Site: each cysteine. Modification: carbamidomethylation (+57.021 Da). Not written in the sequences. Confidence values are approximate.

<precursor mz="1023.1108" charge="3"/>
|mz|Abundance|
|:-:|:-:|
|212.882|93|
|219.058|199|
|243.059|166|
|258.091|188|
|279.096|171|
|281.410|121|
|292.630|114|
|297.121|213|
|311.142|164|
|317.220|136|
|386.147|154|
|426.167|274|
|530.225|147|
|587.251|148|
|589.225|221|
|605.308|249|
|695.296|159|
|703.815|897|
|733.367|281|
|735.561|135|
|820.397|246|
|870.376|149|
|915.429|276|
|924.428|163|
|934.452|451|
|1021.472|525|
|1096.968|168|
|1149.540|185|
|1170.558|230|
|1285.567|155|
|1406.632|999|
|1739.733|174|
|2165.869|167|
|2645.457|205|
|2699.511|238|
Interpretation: YDFYINVCGPVSMDPCQSNSGACQVAK
Conf.: 99%
Close rivals: n/a
Mods: only the fixed ones
Elemental formula: C129H195N35O44S4
Monoisotopic mass: 3066.2980 Da
Mass error: +4.1 ppm
Matched intensity: 67%
Cleavages seen: 13 of 26
Protein match: Cation-independent mannose-6-phosphate receptor (Igf2r, Q07113)
Residues: 651-677
Neutral mass: 3066.311 Da
Order not fixed by the main ion series: Y1-D2, I5-V7, C8-V11, S12-D14, P15-C16, G21-A22, C23-Q24, V25-K27
Peak labels: 317.220 y3 +VAK | 605.308 y5 +CQ | 733.367 y7 +GA | 820.397 y8 +S | 934.452 y9 +N | 1021.472 y10 +S | 1149.540 y11 +Q | 1406.632 y13 +PC | 703.815 y13++ | 1739.733 y16 +SMD | 870.376 y16++ | 279.096 b2 +YD | 426.167 b3 +F | 589.225 b4 +Y | 915.429 b7 +INV | 695.296 y13-NH3++ | 258.091 int PC | 311.142 int FY

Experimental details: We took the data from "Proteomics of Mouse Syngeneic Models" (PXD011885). The biological material was derived from Mus musculus. Ten commonly used mouse syngeneic tumor models were characterised by proteomics, alongside genomics and transcriptomics, to compare them with human tumors for immuno-oncology model selection. Cells grown in vitro and tumors grown in immunocompetent strain-matched mice were split into membrane-enriched and soluble fractions. These runs are membrane fractions, one per model. Recorded for this sample: strain: EL4; tumor type: T cell lymphoma; extract: membrane-enriched fraction. The protease here was trypsin. Fragment spectra were generated by HCD and measured on Q Exactive.